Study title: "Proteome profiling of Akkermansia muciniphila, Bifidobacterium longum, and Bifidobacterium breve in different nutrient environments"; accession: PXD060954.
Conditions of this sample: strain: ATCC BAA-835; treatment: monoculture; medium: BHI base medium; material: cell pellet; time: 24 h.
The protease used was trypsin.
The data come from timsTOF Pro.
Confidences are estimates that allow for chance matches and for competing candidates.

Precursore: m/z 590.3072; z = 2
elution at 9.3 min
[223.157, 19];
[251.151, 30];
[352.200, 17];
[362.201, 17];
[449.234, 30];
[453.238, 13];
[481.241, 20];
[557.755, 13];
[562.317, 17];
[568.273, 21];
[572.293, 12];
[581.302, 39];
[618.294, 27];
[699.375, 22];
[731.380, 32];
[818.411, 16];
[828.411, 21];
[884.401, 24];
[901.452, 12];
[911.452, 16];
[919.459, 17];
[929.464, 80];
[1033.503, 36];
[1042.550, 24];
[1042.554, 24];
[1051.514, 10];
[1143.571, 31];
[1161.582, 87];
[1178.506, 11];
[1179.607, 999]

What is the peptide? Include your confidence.
HLTEHLSTNK
Probability: 0.99
Other contenders: -

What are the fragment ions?
parent (1179.61), y8 (929.46), parent-H2O^2 (581.30), b9 (1033.50), b6 (731.38), y4 (449.23), b2 (251.15), b5 (618.29), y9 (1042.55), y6 (699.38), y7 (828.41), b4 (481.24), a2 (223.16), b3 (352.20), y3 (362.20), y5 (562.32), b8 (919.46), b7 (818.41), y8-H2O (911.45), b8-H2O (901.45)

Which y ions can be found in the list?
y3, y4, y5, y6, y7, y8 and y9.